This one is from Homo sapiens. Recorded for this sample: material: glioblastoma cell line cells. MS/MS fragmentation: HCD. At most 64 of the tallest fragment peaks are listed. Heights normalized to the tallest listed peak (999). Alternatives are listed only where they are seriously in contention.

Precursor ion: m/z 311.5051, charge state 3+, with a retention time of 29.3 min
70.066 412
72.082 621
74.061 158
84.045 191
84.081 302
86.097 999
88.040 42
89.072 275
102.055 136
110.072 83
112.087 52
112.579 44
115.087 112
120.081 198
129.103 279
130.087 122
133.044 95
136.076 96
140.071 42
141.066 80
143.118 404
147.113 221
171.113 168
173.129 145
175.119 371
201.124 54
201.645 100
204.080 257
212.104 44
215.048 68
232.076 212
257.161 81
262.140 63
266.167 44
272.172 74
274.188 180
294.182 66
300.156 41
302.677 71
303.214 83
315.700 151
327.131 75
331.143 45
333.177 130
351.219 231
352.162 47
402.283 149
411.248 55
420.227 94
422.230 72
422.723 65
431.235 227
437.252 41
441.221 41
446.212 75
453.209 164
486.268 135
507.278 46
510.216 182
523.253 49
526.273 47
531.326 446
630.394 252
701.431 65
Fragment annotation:
y1 +R	175.119
y2 +K	303.214
y3 +V	402.283
y3 2+	201.645
y4 +E	531.326
y4 2+	266.167
y5 +V	630.394
y5 2+	315.700
y6 +A	701.431
y6 2+	351.219
y7 2+ +C[Carbamidomethyl]	431.235
b2 +AC[Carbamidomethyl]	232.076
y4-H2O 2+	257.161
y7-H2O 2+	422.230
y7-NH3 2+	422.723
a2	204.080
internal-AVE	300.156
internal-C[Carbamidomethyl]AV	331.143
imm. V	72.082
imm. E-H2O	84.045
imm. K-NH3	84.081
imm. E	102.055
imm. R-NH3	112.087
imm. C(cam)	133.044
Sequence: AC[Carbamidomethyl]AVEVKR (prob. 0.99)
Calculated mass: 931.4909 Da | Intensity explained: 43% | Protein: Negative elongation factor B (NELFB, Q8WX92) | Measured neutral mass: 931.493 Da